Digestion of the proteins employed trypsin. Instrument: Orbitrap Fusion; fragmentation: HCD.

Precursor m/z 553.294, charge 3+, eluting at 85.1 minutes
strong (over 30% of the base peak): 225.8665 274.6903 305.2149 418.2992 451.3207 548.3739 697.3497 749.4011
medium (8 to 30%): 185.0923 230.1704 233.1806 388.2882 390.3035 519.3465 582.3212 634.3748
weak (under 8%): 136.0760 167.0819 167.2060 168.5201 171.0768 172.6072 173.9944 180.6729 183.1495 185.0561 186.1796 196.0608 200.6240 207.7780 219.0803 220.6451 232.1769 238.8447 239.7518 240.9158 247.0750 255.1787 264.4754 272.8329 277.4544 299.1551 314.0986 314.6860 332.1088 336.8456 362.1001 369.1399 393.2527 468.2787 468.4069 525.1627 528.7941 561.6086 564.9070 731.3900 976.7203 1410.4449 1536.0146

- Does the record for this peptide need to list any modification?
  Yes. Mods: a TMTpro tag on the N-terminus and a TMTpro tag on K9.

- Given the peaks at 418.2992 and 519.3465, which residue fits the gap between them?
  gap=101.0473; residue=threonine (T); residue mass=101.0477

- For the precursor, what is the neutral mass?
  Applying (m/z − 1.00728) × 3 yields 1656.860 Da.

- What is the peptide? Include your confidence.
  {"(tmtpro)-ITDDMDDPK(tmtpro)": 0.98}

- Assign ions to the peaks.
  - 451.3207: y1 +K(tmtpro)
- 548.3739: y2 +P
- 274.6903: y2(2+)
- 418.2992: b1 +(tmtpro)-I
- 519.3465: b2 +T
- 634.3748: b3 +D
- 749.4011: b4 +D
- 731.3900: b4-H2O
- 390.3035: a1
- 219.0803: int DM-CO
- 247.0750: int DM
- 314.0986: int TDD-H2O
- 332.1088: int TDD
- 362.1001: int DDM
- 305.2149: cleaved tag